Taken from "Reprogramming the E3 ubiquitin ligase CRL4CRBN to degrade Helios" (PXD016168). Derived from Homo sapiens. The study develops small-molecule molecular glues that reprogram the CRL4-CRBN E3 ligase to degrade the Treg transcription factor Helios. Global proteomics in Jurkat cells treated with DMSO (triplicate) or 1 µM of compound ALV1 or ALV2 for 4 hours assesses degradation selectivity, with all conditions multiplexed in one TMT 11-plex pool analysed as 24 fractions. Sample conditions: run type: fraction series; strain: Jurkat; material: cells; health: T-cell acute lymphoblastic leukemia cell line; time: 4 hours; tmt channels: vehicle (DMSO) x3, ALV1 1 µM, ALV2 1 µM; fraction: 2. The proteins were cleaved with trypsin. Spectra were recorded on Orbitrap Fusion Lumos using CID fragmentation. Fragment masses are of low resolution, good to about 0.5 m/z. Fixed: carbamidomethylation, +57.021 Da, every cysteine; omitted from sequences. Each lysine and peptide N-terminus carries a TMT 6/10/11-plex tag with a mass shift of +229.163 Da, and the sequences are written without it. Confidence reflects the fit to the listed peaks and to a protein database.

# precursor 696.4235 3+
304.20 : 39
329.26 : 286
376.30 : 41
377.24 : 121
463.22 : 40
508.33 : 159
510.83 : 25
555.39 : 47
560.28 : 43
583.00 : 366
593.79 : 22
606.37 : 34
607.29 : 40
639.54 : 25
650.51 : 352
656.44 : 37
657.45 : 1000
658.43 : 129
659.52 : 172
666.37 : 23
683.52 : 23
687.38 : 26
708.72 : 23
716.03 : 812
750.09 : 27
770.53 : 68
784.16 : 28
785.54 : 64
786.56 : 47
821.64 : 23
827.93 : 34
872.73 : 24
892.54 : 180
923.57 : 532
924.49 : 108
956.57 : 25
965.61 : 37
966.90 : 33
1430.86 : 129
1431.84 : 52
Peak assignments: y_4^2 (329.26), y_1 (376.30), y_2 (463.22), b_8^2 (510.83), b_3 (555.39), y_3 (560.28), y_9^2 (583.00), b_10-H2O^2 (593.79), b_11-H2O^2 (650.51), y_4 (657.45), y_4 iso1 (658.43), b_11^2 (659.52), b_12^2 (716.03), y_5 (770.53), b_7 (923.57), b_7 iso1 (924.49), b_12 (1430.86), b_12 iso1 (1431.84)
Putative IDs:
1) EPVPSALPPSLIPPSK 99%
Elemental formula: C92[13C]8H165N19[15N]2O26
Calculated mass: 2086.2444 Da
Mass error: +2.1 ppm
Matched intensity: 80%
Backbone bonds with an ion: 8 of 15
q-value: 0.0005
Protein's organism: Homo sapiens
Precursor neutral mass: 2086.249 Da